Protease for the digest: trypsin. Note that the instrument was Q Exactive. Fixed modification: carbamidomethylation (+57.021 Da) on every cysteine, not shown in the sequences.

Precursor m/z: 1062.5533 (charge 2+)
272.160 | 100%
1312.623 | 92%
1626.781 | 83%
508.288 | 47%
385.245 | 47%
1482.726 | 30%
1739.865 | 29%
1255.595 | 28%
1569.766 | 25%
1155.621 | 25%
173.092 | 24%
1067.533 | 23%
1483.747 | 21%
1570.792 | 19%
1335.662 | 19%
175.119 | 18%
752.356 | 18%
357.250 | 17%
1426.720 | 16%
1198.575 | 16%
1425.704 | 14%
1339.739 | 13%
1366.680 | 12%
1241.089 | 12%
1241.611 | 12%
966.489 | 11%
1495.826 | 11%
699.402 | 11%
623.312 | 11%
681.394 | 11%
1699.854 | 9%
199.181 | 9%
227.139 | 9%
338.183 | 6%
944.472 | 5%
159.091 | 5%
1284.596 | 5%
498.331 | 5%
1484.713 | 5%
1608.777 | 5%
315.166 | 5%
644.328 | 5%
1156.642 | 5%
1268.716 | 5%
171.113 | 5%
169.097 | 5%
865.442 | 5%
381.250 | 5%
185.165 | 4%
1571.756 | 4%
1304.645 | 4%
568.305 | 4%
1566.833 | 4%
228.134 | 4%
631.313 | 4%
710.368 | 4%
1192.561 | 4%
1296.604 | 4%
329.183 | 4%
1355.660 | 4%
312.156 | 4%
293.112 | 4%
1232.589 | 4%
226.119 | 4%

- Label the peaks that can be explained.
  175.12 y1+; 338.18 y2+; 508.29 y4+; 623.31 y5+; 752.36 y6+; 865.44 y7+; 966.49 y8+; 1067.53 y9+; 1198.58 y10+; 1255.60 y11+; 1312.62 y12+; 1425.70 y13+; 1482.73 y14+; 1569.77 y15+; 1626.78 y16+; 1739.87 y17+; 173.09 b2+; 272.16 b3+; 385.25 b4+; 498.33 b5+; 699.40 b8+; 1608.78 y16-H2O+; 681.39 b8-H2O+; 357.25 a4+; 171.11 AV internal; 228.13 GIG internal; 315.17 IGSG internal; 1426.72 y13+ M+1

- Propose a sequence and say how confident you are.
  TAVIIGSGIGGMTTIEDGIYR (0.99)